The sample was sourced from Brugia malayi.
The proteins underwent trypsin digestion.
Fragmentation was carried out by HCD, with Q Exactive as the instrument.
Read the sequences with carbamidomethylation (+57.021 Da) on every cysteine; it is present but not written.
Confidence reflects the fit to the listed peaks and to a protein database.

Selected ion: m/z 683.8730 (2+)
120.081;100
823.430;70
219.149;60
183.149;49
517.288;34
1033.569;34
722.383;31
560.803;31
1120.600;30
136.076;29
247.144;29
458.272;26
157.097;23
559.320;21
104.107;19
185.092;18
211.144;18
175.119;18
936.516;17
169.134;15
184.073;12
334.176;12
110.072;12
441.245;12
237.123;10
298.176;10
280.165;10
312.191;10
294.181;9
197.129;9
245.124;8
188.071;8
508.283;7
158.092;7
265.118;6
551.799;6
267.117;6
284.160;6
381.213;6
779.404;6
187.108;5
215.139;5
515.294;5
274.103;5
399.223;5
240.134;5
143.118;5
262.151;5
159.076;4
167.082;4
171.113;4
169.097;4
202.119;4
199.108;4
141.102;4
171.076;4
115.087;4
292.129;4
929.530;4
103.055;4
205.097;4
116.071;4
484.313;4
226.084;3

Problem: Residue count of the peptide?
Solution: 12 residues long.

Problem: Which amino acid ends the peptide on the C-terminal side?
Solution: The residue is arginine (R).

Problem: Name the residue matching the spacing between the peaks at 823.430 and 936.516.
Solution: Spacing 113.086 -> leucine or isoleucine (L/I), residue mass 113.084.

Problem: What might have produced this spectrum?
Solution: FVSPITYTPVSR
Assignment confidence: 0.99
Other candidates: none close

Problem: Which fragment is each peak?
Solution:
imm. F: 120.081
imm. Y: 136.076
internal-SP-CO: 157.097
y1-NH3: 158.092
internal-SP-H2O: 167.082
internal-VS-H2O: 169.097
internal-PV-CO: 169.134
internal-TP-CO: 171.113
y1: 175.119
internal-PI-CO: 183.149
internal-SP: 185.092
internal-VS: 187.108
internal-PV: 197.129
internal-TP: 199.108
internal-PI: 211.144
internal-IT: 215.139
a2: 219.149
internal-TY-CO: 237.123
y2-NH3: 245.124
b2: 247.144
y2: 262.151
internal-TY: 265.118
internal-SPI-H2O: 280.165
internal-VSP: 284.160
internal-PIT-H2O: 294.181
internal-SPI: 298.176
internal-PIT: 312.191
b3: 334.176
internal-SPIT: 399.223
y4-NH3: 441.245
y4: 458.272
y9-H2O²⁺: 508.283
y9²⁺: 517.288
y10-H2O²⁺: 551.799
y5: 559.320
y10²⁺: 560.803
y6: 722.383
y7: 823.430
y8: 936.516
y9: 1033.569
y10: 1120.600

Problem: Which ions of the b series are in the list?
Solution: b2 and b3.

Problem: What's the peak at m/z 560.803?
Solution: The signal at m/z 560.803 is annotated y10²⁺: the last 10 residues (SPITYTPVSR), charge 2+.

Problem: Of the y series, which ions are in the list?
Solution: y1, y2, y4, y5, y6, y7, y8, y9 and y10.